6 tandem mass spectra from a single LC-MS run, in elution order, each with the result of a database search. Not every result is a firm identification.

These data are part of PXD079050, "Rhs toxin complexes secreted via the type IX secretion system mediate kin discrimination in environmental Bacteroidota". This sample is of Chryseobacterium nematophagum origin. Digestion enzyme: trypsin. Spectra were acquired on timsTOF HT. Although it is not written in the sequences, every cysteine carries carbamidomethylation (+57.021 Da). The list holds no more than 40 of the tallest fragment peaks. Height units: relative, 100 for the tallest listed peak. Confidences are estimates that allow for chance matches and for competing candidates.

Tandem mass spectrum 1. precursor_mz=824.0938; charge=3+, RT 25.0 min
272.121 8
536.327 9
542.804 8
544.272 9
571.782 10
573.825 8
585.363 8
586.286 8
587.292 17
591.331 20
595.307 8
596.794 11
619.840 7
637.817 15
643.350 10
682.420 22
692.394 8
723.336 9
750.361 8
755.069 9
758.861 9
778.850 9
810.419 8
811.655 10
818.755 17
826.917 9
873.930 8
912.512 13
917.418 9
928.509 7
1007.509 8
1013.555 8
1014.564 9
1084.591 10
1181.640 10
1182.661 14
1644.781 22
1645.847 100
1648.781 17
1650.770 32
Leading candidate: GN[Deamidated]VDTKTAEVATTPATTEPAAPAKK
Certainty: high
Molecular formula: C105H176N28O40; Backbone bonds with an ion: 9 of 24; Measured neutral mass: 2469.260 Da
Identified fragments: {"y6+": 585.363, "y7+ +P": 682.420, "y9+ +TE": 912.512, "y10+ +T": 1013.555, "y11+ +A": 1084.591, "y11++": 542.804, "y12+ +P": 1181.640, "y12++": 591.331, "b3+ +GN[Deamidated]V": 272.121, "b9+": 917.418, "b11++ +VA": 544.272, "b12-NH3++": 586.286, "y10+ M+1": 1014.564}

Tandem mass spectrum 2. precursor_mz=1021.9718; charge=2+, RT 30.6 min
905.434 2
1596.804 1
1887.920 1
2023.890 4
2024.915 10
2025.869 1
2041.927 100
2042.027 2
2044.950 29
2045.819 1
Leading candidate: EGMEPVHTAIATGQ[Deamidated]GCEVR
Certainty: very low
Lower-ranked matches: EGMEPVHTAIATGQGCEVR isolated at M+1 [very low]
Deamidation and a 13C precursor both add about 1 Da.
Measured neutral mass: 2041.929 Da
Identified fragments, assuming the first: {"y15+": 1596.804}

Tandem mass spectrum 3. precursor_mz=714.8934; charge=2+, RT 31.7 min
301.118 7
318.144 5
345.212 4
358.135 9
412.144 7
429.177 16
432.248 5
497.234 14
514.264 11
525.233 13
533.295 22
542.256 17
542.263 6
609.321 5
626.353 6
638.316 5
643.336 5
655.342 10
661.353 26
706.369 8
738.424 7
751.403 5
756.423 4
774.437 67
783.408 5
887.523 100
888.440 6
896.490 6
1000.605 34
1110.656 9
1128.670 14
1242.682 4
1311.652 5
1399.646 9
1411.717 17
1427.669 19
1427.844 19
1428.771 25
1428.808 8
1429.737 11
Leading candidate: AN[Deamidated]NQIILQTSTPK
Certainty: moderate
Lower-ranked matches: ANN[Deamidated]QIILQTSTPK [very low]
These differ only in where the modification sits.
Measured neutral mass: 1427.772 Da
Identified fragments, assuming the first: {"y3+ +TPK": 345.212, "y4+ +S": 432.248, "y5+ +T": 533.295, "y6+ +Q": 661.353, "y7+ +L": 774.437, "y8+ +I": 887.523, "y9+ +I": 1000.605, "y10+ +Q": 1128.670, "y11+ +N": 1242.682, "b3+ +AN[Deamidated]N": 301.118, "b4+ +Q": 429.177, "b5+ +I": 542.256, "b6+ +I": 655.342, "b8+ +LQ": 896.490, "y6-H2O+": 643.336, "y7-H2O+": 756.423, "y10-H2O+": 1110.656, "b4-NH3+": 412.144, "b5-NH3+": 525.233, "b6-NH3+": 638.316, "b7-NH3+": 751.403, "a5+": 514.264, "precursor-NH3++": 706.369, "precursor+": 1428.771, "int(N[Deamidated]NQ)": 358.135}

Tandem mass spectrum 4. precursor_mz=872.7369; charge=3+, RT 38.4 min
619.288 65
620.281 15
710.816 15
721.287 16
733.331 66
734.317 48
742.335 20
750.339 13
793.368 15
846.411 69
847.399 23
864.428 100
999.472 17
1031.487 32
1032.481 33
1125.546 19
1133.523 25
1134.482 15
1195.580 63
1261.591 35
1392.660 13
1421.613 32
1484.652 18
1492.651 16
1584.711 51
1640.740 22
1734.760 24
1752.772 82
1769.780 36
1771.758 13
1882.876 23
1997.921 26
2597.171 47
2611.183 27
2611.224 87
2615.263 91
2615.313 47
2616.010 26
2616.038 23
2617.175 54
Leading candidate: SLYHYSIPYACQTGQIN[Deamidated]PCTNK
Certainty: moderate
Lower-ranked matches: SLYHYSIPYACQTGQ[Deamidated]INPCTNK [very low]
These differ only in where the modification sits.
Measured neutral mass: 2615.189 Da
Identified fragments, assuming the first: {"y5+": 619.288, "y6+ +N[Deamidated]": 734.317, "y7+ +I": 847.399, "y9+ +GQ": 1032.481, "y10+ +T": 1133.523, "y11+ +Q": 1261.591, "y12+ +C": 1421.613, "y13+ +A": 1492.651, "y15+ +PY": 1752.772, "b7+": 864.428, "b10+ +PYA": 1195.580, "b12++ +CQ": 742.335, "b13+ +T": 1584.711, "b15+ +GQ": 1769.780, "b16+ +I": 1882.876, "b17+ +N[Deamidated]": 1997.921, "b17++": 999.472, "y15-H2O+": 1734.760, "b6-H2O+": 733.331, "b7-H2O+": 846.411}

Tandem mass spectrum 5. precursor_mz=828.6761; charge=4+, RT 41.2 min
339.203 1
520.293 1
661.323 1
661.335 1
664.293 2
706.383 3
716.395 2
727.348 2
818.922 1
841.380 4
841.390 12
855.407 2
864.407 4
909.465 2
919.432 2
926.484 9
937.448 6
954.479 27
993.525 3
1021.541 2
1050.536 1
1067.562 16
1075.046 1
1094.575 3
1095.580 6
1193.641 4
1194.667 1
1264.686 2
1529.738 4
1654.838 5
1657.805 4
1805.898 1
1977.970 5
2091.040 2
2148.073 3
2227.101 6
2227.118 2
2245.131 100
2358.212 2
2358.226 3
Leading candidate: VNRQNN[Deamidated]NLIPGIATLYPHKYDIDANNQSK
Certainty: very low
Lower-ranked matches: VNRQ[Deamidated]NNNLIPGIATLYPHKYDIDANNQSK [very low]; VN[Deamidated]RQNNNLIPGIATLYPHKYDIDANNQSK [very low]; VNRQN[Deamidated]NNLIPGIATLYPHKYDIDANNQSK [very low]
These differ only in where the modification sits.
Measured neutral mass: 3310.675 Da
Identified fragments, assuming the first: {"y6+": 661.323, "y13+": 1529.738, "y15+ +LY": 1805.898, "y17+ +AT": 1977.970, "y18+ +I": 2091.040, "y19+ +G": 2148.073, "y20+ +P": 2245.131, "y21+ +I": 2358.212, "b6+": 727.348, "b7+ +N": 841.390, "b8+ +L": 954.479, "b9+ +I": 1067.562, "y20-H2O+": 2227.118, "b8-NH3+": 937.448, "b9-NH3+": 1050.536, "a8+": 926.484, "int(PGIA)": 339.203}

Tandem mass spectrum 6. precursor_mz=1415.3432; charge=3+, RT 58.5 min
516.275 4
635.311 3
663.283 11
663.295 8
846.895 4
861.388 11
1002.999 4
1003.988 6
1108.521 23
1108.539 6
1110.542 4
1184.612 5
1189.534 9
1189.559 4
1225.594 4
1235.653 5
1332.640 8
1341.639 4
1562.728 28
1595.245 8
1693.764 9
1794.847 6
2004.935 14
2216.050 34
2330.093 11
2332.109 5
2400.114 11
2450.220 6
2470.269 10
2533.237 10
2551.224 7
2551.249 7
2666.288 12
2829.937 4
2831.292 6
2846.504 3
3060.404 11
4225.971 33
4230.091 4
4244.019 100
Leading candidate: YQWGQPTPLITQSDDIANPNPITMPLYN[Deamidated]GNNSWNSPAK
Certainty: moderate
Lower-ranked matches: YQWGQPTPLITQSDDIANPNPITMPLYNGN[Deamidated]NSWNSPAK [very low]; YQWGQPTPLITQSDDIANPNPITMPLYNGNN[Deamidated]SWNSPAK [very low]
These differ only in where the modification sits.
Measured neutral mass: 4243.008 Da
Identified fragments, assuming the first: {"y5+": 516.275, "y11+": 1189.534, "y14+ +PLY": 1562.728, "y15+ +M": 1693.764, "y18+ +PIT": 2004.935, "y20+ +PN": 2216.050, "y20++": 1108.521, "y21+ +N": 2330.093, "y26+": 2831.292, "y28+ +TQ": 3060.404, "b5+": 663.283, "b7+ +PT": 861.388, "b10+ +PLI": 1184.612, "b22+": 2450.220, "b23+ +T": 2551.249, "b23-H2O+": 2533.237, "precursor+": 4244.019}